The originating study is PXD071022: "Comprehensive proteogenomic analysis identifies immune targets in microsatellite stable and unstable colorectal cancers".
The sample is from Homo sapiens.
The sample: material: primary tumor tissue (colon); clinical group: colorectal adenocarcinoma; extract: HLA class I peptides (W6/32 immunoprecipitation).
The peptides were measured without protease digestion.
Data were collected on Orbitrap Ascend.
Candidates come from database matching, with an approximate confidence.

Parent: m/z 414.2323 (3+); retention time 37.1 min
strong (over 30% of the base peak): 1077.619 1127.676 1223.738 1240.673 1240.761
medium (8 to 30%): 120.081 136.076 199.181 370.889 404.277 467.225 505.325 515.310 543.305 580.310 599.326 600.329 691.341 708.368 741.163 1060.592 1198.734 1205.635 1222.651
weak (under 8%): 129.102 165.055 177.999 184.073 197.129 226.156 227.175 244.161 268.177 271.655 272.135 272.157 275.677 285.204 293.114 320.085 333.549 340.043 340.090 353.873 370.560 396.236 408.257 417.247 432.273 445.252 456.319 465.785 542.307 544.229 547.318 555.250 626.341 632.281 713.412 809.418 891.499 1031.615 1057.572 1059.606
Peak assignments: {"467.225": "y3", "580.310": "y4", "708.368": "y5", "809.418": "y6", "285.204": "b2", "432.273": "b3", "465.785": "b7(2+)", "1059.606": "b8", "293.114": "y2-H2O", "691.341": "y5-NH3", "268.177": "b2-NH3", "515.310": "b4-H2O", "404.277": "a3", "1031.615": "a8", "1240.673": "p", "120.081": "F immonium", "136.076": "Y immonium"}
Match: RKFTQLREY
Reliability: almost certain, 99%
Formula: C56H89N17O15; Mass error: +2.1 ppm; Bonds covered: 7 of 8; Protein match: Zinc finger and BTB domain-containing protein 11 (ZBTB11, O95625); Residues: 865-873